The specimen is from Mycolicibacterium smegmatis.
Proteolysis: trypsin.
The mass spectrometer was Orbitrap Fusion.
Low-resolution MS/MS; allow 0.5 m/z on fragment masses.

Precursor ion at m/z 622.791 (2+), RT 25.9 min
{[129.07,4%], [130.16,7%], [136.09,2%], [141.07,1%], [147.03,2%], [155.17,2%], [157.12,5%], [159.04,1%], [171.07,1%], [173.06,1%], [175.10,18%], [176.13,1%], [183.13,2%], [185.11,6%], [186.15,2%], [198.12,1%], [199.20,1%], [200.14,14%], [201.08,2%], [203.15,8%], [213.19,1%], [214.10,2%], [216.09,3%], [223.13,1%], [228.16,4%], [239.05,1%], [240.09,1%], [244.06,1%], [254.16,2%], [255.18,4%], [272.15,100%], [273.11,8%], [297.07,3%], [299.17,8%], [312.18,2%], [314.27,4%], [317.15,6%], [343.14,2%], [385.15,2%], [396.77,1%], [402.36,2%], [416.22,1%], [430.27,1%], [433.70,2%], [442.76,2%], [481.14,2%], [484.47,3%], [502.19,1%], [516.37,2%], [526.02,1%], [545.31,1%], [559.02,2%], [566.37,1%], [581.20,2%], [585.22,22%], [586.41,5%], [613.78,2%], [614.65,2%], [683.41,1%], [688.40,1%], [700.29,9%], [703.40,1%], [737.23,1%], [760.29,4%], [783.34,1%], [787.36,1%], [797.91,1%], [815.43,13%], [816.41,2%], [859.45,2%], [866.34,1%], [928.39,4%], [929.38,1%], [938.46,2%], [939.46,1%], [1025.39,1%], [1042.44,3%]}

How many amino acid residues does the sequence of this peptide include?
11 amino acid residues.

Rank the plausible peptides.
TTNIDDPTDPR
Conf.: 0.99

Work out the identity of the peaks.
157.12  y1-H2O
175.10  y1 or a2
185.11  b2-H2O
203.15  b2
254.16  y2-H2O
255.18  y2-NH3
272.15  y2
299.17  b3-H2O
317.15  b3
585.22  y5
586.41  y5 iso1
700.29  y6
815.43  y7
816.41  y7 iso1
928.39  y8
929.38  y8 iso1

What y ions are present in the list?
y2, y5, y6, y7 and y8.